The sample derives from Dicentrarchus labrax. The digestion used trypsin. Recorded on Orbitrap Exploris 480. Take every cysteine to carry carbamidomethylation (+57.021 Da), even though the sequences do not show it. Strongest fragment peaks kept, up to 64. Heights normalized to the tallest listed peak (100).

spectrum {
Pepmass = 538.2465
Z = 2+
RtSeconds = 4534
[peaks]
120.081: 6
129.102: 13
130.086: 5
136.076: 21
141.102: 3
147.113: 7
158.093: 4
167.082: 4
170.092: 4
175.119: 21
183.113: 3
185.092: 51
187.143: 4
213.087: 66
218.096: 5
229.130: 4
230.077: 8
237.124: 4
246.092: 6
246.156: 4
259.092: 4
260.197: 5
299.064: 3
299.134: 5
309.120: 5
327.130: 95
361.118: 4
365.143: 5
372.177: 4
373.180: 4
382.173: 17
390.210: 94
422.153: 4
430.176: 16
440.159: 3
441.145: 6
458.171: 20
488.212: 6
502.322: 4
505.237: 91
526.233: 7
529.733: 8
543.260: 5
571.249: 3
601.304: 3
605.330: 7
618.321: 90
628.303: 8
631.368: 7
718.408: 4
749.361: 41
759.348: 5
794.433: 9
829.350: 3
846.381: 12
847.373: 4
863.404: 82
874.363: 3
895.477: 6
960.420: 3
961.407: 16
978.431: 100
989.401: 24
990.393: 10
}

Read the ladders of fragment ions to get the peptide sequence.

Given a precursor m/z of 538.2465 and a charge of 2+, the neutral mass equals 1074.478 Da.

From the C-terminus, the y series, with water plus one proton (19.018) as its origin:
y1 175.119: +156.101 = R
y2 246.156: +71.037 = A
y4 390.210: +144.054 = a mass that would fit G + S
y5 505.237: +115.027 = D
y6 618.321: +113.084 = L/I
y7 749.361: +131.040 = M
y8 863.404: +114.043 = N
y9 978.431: +115.027 = D
Difference between MH+ and the last y ion: 97.05 = P

b series, N-terminal residue first, counted from a proton (1.007):
b2 213.087: +212.080 = a mass that would fit D + P
b3 327.130: +114.043 = N
b4 458.171: +131.041 = M
b5 571.249: +113.078 = L/I

Partial sequence: PDNMLD[144.054]AR. Each L may be isoleucine.

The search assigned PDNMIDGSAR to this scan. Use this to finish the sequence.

144.054 Da is GS, whose residues add up to 144.053.
Its calculated mass is 1074.476 Da, and the precursor gives 1074.478.

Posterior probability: 0.99
Peaks accounted for:
158.09 y1-NH3
175.12 y1
185.09 a2
213.09 b2
218.10 int NM-CO
229.13 y2-NH3
230.08 int DN
246.09 int NM
246.16 y2
299.13 a3
309.12 b3-H2O
327.13 b3
361.12 int DNM
373.18 y4-NH3
390.21 y4
430.18 a4
440.16 b4-H2O
441.15 b4-NH3
458.17 b4
488.21 y5-NH3
505.24 y5
529.73 prec-NH3^2
543.26 a5
571.25 b5
618.32 y6
749.36 y7
846.38 y8-NH3
863.40 y8
960.42 y9-H2O
961.41 y9-NH3
978.43 y9